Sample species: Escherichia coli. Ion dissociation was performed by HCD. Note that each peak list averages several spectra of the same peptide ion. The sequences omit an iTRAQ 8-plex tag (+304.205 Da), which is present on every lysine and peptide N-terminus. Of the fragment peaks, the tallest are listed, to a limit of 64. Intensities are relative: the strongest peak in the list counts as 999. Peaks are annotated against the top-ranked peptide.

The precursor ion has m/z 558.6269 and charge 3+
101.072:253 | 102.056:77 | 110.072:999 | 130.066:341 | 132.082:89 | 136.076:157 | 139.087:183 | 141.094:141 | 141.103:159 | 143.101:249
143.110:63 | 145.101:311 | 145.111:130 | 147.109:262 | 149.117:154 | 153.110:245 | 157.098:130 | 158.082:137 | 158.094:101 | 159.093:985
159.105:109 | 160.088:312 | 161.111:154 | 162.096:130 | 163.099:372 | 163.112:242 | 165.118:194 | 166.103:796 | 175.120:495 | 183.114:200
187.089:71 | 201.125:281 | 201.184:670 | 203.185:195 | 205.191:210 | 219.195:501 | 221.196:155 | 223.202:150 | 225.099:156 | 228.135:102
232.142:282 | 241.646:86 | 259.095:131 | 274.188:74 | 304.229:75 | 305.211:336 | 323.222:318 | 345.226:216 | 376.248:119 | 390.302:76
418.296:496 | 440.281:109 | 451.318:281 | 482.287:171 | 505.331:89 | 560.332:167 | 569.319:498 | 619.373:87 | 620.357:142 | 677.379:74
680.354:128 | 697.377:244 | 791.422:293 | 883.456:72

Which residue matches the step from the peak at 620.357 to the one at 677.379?
Taking the difference yields 57.022, in agreement with glycine (G), residue mass 57.021.

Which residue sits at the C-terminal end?
R (arginine).

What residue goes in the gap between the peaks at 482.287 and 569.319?
The gap is 87.032, which matches serine (S), residue mass 87.032.

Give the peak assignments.
ion	m/z
y1 +R	175.120
y2 +G	232.142
y3 +I	345.226
y4 +H	482.287
y4^2	241.646
y5 +S	569.319
y6 +Q	697.377
y7 +W	883.456
b1 +I	418.296
b2 +S	505.331
b3 +N(+0.98)	620.357
b4 +G	677.379
b5 +N	791.422
y1-NH3	158.094
y6-NH3	680.354
a1	390.302
imm(Q)	101.072
imm(H)	110.072
imm(W)	159.093
intact tag	305.211

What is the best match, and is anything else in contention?
ISN(+0.98)GNWQSHIGR (very strong, 98%)

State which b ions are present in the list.
b1, b2, b3, b4 and b5.

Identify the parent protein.
Bifunctional protein PutA (putA, P09546), residues 189 to 200.